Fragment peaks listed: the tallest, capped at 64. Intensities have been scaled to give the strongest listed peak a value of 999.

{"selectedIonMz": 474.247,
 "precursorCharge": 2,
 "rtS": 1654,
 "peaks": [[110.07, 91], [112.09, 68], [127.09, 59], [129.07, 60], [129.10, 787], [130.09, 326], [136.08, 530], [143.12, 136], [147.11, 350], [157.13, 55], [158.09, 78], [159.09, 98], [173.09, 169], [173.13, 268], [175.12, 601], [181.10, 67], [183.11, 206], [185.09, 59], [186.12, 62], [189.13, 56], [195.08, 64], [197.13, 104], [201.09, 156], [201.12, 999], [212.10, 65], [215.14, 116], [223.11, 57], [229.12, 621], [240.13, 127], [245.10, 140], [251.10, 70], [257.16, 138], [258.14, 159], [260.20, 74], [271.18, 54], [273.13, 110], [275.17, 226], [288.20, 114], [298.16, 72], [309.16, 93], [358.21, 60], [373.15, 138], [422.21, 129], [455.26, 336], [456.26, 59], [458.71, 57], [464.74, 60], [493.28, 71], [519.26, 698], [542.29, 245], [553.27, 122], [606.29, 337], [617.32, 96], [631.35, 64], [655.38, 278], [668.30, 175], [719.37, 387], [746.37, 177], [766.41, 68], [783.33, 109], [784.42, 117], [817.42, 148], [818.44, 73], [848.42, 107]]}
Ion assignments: 147.11 (y_1), 275.17 (y_2), 422.21 (y_3), 519.26 (y_4), 606.29 (y_5), 719.37 (y_6), 848.42 (y_7), 229.12 (b_2), 129.10 (y_1-H2O), 130.09 (y_1-NH3), 257.16 (y_2-H2O), 258.14 (y_2-NH3), 358.21 (y_3-CH4SO), 455.26 (y_4-CH4SO), 542.29 (y_5-CH4SO), 655.38 (y_6-CH4SO), 784.42 (y_7-CH4SO), 201.12 (a_2), 373.15 (internal-PM(+15.99)Q)
Potential peptides:
* VELSPM(+15.99)QK, high
Elemental formula: C40H70N10O14S
Explained intensity: 55%
Precursor neutral mass: 946.479 Da

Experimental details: The biological source of the sample is Homo sapiens. Experimental condition: clinical group: histologically normal; time: adult; material: CD8+ T cells; extract: SDS-PAGE gel protein fractionation; method: gel fractionation, LTQ Orbitrap Elite; fraction: 06. Protease for the digest: trypsin. The technique used to fragment the peptides was HCD.